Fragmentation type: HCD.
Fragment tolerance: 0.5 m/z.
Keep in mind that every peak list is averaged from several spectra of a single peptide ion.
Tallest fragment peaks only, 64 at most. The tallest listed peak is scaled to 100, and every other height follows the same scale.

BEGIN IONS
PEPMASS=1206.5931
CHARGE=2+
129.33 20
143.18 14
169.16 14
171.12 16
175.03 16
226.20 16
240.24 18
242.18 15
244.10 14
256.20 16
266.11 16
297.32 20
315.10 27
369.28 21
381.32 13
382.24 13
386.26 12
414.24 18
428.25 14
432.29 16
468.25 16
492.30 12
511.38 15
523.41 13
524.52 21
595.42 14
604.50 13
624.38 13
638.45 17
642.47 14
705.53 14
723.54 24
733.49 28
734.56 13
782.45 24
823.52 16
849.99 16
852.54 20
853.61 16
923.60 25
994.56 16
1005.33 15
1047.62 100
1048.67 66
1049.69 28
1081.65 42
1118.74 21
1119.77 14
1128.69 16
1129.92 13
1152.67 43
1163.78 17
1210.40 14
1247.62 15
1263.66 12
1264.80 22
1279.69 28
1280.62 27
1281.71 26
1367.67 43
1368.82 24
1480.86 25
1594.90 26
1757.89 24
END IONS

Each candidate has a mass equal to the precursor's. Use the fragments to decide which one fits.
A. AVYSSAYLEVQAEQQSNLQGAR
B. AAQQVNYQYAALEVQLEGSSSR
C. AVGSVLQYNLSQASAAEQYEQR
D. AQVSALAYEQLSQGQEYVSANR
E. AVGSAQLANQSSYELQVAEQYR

C
Matched b and y ion counts: 2 for A, 3 for B, 18 for C, 2 for D and 6 for E.

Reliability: 99%
Fragment assignments: 432.29 [y3], 595.42 [y4], 723.54 [y5], 852.54 [y6], 923.60 [y7], 994.56 [y8], 1081.65 [y9], 1152.67 [y10], 1367.67 [y12], 1480.86 [y13], 1594.90 [y14], 1757.89 [y15], 171.12 [b2], 414.24 [b5], 705.53 [y5-H2O], 1263.66 [y11-NH3], 297.32 [b4-H2O], 638.45 [b7-NH3], 143.18 [a2], 1368.82 [y12 isotope]